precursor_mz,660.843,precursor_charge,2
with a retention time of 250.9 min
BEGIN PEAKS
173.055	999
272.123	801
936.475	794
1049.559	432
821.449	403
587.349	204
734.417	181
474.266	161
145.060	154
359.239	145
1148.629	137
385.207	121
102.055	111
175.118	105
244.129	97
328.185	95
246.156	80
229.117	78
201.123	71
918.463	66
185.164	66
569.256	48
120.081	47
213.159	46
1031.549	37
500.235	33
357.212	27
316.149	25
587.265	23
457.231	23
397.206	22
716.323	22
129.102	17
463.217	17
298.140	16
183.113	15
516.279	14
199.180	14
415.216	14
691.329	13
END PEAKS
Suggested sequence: [+43.0058]-EVLDSFLDLAR, probability 0.99
Molecular formula: C58H93N15O20
Calculated mass: 1319.6721 Da
Protein: Neutral amino acid transporter B(0) (SLC1A5, Q15758)
Position in protein: 179-189
Organism: Homo sapiens
Fragment annotation:
173.055,b1
272.123,b2
936.475,y8
1049.559,y9
821.449,y7
587.349,y5
734.417,y6
474.266,y4
145.060,a1
359.239,y3
1148.629,y10
385.207,b3
102.055,immonium E
175.118,y1
244.129,a2
328.185,int. VLD
246.156,y2
229.117,int. LD
201.123,int. LD-CO
918.463,y8-H2O
185.164,int. VL-CO
569.256,b5-H2O
120.081,immonium F
213.159,int. VL
1031.549,y9-H2O
500.235,b4
357.212,a3
316.149,int. LDS
587.265,b5
716.323,b6-H2O
463.217,int. LDSF
298.140,int. LDS-H2O
516.279,y9-H2O++
415.216,int. VLDS

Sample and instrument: Species of origin: Homo sapiens. Experimental condition: material: cell line; strain: 59M. Digestion: trypsin. Dissociation method: HCD.